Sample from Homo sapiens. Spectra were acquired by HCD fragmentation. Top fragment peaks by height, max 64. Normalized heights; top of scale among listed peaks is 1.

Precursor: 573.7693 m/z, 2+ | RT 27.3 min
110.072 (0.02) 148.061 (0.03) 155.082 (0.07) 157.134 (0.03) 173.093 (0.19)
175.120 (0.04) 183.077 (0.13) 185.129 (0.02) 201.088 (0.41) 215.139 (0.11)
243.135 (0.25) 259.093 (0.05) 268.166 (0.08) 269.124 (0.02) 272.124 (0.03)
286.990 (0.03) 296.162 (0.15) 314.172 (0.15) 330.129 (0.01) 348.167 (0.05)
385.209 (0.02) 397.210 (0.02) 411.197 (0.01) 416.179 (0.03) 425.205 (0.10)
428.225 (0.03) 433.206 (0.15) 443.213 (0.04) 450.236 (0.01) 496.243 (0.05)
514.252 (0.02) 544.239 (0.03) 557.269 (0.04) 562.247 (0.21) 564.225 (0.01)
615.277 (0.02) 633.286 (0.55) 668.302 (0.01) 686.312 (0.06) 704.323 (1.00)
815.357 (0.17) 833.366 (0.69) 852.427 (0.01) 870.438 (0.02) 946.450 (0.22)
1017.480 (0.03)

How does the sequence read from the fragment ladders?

Precursor m/z 573.7693 at 2+ works out to 1145.524 Da neutral mass.

For the y series, read from the C-terminus and start from water plus a proton (19.018):
y1 148.061: +129.043 = E
y3 433.206: +285.145 = perhaps E + R, or V + W (order unknown)
y4 562.247: +129.041 = E
y5 633.286: +71.039 = A
y6 704.323: +71.037 = A
y7 833.366: +129.043 = E
y8 946.450: +113.084 = L/I
y9 1017.480: +71.030 = A
End of the y ladder to MH+: 129.05 = E

b ladder as read from the N-terminus, with a proton (1.007) as the base:
b2 201.088: +200.081 = perhaps A + E (order unknown)
b3 314.172: +113.084 = L/I
b4 443.213: +129.041 = E
b5 514.252: +71.039 = A
b? 870.438: +356.186 = a gap, not read here
The gap from the last b ion to the whole peptide (MH+, less water) is 258.08, which corresponds to maybe E + E

Across the two ladders, b 870.438 to the complement of y 433.206: 156.11 = R
Across the two ladders, b 870.438 to the complement of y 148.061: 129.04 = E

The peptide that matches is EALEAAEREE, with a calculated mass of 1145.520 Da. The ladders do not distinguish L from I.

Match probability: 0.99
Marked peaks: {"y1": 148.06, "internal AL-CO": 157.13, "a2": 173.09, "b2-H2O": 183.08, "internal AL": 185.13, "b2": 201.09, "internal LE-CO": 215.14, "internal LE": 243.14, "y2-H2O": 259.09, "internal EAA": 272.12, "b3-H2O": 296.16, "b3": 314.17, "internal ALEA": 385.21, "y3-NH3": 416.18, "b4-H2O": 425.21, "internal AAER": 428.23, "y3": 433.21, "b4": 443.21, "b5-H2O": 496.24, "b5": 514.25, "y4-H2O": 544.24, "y4": 562.25, "y5-H2O": 615.28, "y5": 633.29, "y6-H2O": 686.31, "y6": 704.32, "y7-H2O": 815.36, "y7": 833.37, "b8-H2O": 852.43, "b8": 870.44, "y8": 946.45, "y9": 1017.48}